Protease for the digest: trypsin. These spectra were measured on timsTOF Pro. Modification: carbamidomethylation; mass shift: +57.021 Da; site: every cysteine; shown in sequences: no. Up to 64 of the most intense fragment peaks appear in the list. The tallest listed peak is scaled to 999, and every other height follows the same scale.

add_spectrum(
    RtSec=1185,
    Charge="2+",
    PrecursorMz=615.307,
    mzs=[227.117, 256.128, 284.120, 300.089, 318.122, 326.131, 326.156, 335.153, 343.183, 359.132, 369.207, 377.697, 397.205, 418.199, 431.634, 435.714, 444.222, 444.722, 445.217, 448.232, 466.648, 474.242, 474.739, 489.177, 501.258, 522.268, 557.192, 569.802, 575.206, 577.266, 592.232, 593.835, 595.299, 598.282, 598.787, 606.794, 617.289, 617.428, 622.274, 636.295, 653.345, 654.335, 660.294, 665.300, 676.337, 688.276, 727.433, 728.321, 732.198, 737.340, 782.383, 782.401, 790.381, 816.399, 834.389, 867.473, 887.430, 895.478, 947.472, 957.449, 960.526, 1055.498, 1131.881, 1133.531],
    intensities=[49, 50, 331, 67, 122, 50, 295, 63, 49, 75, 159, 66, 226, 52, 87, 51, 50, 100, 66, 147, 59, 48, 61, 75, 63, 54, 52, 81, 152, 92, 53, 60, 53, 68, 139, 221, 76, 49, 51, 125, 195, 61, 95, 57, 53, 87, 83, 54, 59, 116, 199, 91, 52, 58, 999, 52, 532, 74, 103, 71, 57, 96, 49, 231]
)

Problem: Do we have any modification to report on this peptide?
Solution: No, none to report.

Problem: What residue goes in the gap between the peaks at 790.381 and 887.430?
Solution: Spacing 97.049 -> proline (P), residue mass 97.053.

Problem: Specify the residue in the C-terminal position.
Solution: Arginine, i.e. R.

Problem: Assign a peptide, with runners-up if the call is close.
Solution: WRPNVELCR
Chance of being right: 0.99
Other contenders: none close

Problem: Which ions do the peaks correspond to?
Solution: 335.153 (y2 +CR) | 448.232 (y3 +L) | 577.266 (y4 +E) | 676.337 (y5 +V) | 790.381 (y6 +N) | 887.430 (y7 +P) | 444.222 (y7^2) | 522.268 (y8^2 +R) | 343.183 (b2 +WR) | 653.345 (b5 +PNV) | 782.401 (b6 +E) | 895.478 (b7 +L) | 1055.498 (b8 +C) | 318.122 (y2-NH3) | 435.714 (y7-NH3^2) | 326.156 (b2-NH3) | 867.473 (a7) | 606.794 (p-NH3^2)

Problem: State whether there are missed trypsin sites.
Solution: Zero missed sites.